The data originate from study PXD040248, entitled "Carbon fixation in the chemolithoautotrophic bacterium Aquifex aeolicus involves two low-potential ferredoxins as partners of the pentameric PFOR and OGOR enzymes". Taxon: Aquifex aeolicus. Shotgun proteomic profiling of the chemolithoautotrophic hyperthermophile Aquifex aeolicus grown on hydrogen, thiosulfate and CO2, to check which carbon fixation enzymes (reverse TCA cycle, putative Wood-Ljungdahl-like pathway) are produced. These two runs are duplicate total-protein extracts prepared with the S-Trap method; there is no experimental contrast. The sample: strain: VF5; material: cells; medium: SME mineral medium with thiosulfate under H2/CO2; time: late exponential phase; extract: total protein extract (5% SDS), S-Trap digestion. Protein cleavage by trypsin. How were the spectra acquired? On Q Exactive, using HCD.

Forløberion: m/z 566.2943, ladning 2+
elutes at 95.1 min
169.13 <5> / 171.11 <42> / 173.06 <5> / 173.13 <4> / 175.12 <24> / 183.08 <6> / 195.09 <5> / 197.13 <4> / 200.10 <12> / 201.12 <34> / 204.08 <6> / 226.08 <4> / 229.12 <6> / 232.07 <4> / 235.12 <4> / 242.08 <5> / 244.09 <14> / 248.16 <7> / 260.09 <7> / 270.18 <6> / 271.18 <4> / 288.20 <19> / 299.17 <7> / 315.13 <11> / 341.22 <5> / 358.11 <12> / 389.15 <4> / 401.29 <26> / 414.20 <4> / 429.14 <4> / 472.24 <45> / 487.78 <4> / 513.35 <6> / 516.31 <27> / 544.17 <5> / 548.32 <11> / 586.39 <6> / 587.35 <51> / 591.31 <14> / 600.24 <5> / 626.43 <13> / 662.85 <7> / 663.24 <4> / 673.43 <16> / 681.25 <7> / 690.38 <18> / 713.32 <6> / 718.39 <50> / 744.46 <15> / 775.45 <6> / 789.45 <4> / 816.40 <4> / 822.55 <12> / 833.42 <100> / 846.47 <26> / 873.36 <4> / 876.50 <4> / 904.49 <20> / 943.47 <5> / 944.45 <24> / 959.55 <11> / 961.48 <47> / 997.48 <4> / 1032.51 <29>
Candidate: VAQDMADILR
Probability correct: 0.99
Modifications: none
Theoretical neutral mass: 1130.5754 Da
Bond coverage: 9 of 9
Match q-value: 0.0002
Protein match: Fructose-1,6-bisphosphate aldolase/phosphatase (fbp, O67659)
Neutral mass: 1130.574 Da
Termini: one end was not made by the enzyme
Stretches of unproven order: none
Ion assignments:
b2	171.11
y1	175.12
internal AQ	200.10
internal DI-CO	201.12
internal DI	229.12
internal QD	244.09
a3	271.18
y2	288.20
b3	299.17
internal AQD	315.13
y3	401.29
b4	414.20
y8-H2O^2+	472.24
y4	516.31
y5	587.35
y6	718.39
y7-NH3	816.40
y7	833.42
y8-H2O	943.47
y8-NH3	944.45
y8	961.48
y9	1032.51